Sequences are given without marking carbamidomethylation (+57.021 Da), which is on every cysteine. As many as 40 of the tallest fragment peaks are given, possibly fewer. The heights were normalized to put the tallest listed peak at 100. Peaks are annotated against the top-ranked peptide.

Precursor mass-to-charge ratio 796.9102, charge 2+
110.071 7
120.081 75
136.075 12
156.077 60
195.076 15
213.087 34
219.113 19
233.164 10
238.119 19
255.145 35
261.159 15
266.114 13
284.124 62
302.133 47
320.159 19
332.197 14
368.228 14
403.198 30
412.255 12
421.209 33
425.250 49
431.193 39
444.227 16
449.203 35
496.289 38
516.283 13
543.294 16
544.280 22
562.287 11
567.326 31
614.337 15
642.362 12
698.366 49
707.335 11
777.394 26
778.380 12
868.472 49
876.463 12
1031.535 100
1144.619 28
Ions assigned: 156.08 -> y1 +H, 255.15 -> y2 +V, 368.23 -> y3 +L, 425.25 -> y4 +G, 496.29 -> y5 +A, 567.33 -> y6 +A, 698.37 -> y7 +M, 868.47 -> y9 +AV, 1031.54 -> y10 +Y, 1144.62 -> y11 +I, 302.13 -> b3 +ETA, 449.20 -> b4 +F, 562.29 -> b5 +I, 213.09 -> b2-H2O, 284.12 -> b3-H2O, 431.19 -> b4-H2O, 544.28 -> b5-H2O, 707.34 -> b6-H2O, 778.38 -> b7-H2O, 421.21 -> a4, 219.11 -> internal AF, 233.16 -> internal FI-CO, 261.16 -> internal FI, 320.16 -> internal TAF, 332.20 -> internal AFI, 110.07 -> Imm-H, 120.08 -> Imm-F, 136.08 -> Imm-Y
Potential peptides: {"ETAFIYAVMAAGLVH": 0.99}
Matched intensity: 83% | Taxon: Homo sapiens | Precursor neutral mass: 1591.806 Da | Residues whose order the peaks leave open: E1-A3, A7-V8

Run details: The sample originates from Homo sapiens. The technique used to fragment the peptides was HCD.